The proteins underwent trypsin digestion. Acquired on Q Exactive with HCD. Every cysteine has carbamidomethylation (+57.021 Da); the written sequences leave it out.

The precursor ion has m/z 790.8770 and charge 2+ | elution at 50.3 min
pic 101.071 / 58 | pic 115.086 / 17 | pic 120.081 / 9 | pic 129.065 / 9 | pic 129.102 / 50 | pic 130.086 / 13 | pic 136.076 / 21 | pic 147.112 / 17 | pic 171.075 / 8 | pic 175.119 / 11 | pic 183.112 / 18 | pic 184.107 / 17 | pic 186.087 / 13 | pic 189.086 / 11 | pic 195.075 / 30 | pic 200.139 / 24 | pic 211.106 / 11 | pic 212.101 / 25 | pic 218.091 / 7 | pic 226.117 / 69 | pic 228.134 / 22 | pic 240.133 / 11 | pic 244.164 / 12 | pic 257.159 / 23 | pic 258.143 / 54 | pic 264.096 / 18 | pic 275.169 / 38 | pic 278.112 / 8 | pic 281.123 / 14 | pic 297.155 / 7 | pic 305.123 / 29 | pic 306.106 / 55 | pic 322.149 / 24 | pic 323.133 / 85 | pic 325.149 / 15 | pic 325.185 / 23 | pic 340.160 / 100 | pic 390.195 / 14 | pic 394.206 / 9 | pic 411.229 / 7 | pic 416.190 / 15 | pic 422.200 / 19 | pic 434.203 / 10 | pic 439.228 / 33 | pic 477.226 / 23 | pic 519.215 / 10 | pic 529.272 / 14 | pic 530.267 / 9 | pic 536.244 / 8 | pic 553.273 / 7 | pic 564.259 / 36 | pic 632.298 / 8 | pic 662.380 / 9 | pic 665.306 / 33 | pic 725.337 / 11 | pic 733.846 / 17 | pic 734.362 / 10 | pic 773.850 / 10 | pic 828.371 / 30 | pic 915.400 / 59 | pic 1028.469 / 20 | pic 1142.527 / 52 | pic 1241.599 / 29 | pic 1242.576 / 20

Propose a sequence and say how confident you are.
NPQVNLSYTSSDQK
How sure: 0.99

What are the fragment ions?
* 101.071 = imm. Q
* 129.102 = y1-H2O
* 130.086 = y1-NH3
* 136.076 = imm. Y
* 147.112 = y1
* 171.075 = internal-TS-H2O
* 184.107 = a2
* 189.086 = internal-TS
* 195.075 = b2-NH3
* 200.139 = internal-QV-CO
* 212.101 = b2
* 226.117 = internal-PQ
* 228.134 = internal-QV
* 257.159 = y2-H2O
* 258.143 = y2-NH3
* 275.169 = y2
* 322.149 = b3-H2O
* 323.133 = b3-NH3
* 325.185 = internal-PQV
* 340.160 = b3
* 390.195 = y3
* 422.200 = b4-NH3
* 439.228 = b4
* 477.226 = y4
* 536.244 = b5-NH3
* 553.273 = b5
* 564.259 = y5
* 665.306 = y6
* 725.337 = y13-NH3++
* 828.371 = y7
* 915.400 = y8
* 1142.527 = y10
* 1241.599 = y11